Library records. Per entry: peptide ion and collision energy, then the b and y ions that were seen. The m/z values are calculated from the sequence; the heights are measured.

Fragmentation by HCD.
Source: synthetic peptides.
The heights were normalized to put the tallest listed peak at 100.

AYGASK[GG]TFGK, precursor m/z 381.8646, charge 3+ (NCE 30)
147.1128:27.0% <y1>
204.1343:91.0% <y2>
235.1077:31.0% <b2>
292.1292:20.0% <b3>
347.6978:4.0% <y5++>
351.2027:62.0% <y3>
363.1663:2.0% <b4>
391.2138:26.0% <y6++>
426.7323:33.0% <y7++>
452.2504:100.0% <y4>
455.2431:8.0% <y8++>
536.7747:3.0% <y9++>
694.3882:26.0% <y5>
781.4203:65.0% <y6>
852.4574:22.0% <y7>
909.4789:20.0% <y8>

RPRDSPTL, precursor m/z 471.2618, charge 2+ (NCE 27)
132.1019:9.0% <y1>
233.1496:9.0% <y2>
254.1611:9.0% <b2>
263.1483:66.0% <b4++>
306.6642:13.0% <b5++>
330.2024:15.0% <y3>
405.7145:19.0% <b7++>
410.2623:3.0% <b3>
417.2344:100.0% <y4>
525.2892:90.0% <b4>
688.3624:3.0% <y6>
785.4152:19.0% <y7>

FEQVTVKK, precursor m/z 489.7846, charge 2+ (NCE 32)
147.1128:48.0% <y1>
275.2078:52.0% <y2>
277.1183:58.0% <b2>
351.7291:3.0% <y6++>
374.2762:18.0% <y3>
405.1768:31.0% <b3>
416.2504:11.0% <y7++>
475.3239:48.0% <y4>
504.2453:5.0% <b4>
574.3923:49.0% <y5>
702.4509:100.0% <y6>
831.4935:49.0% <y7>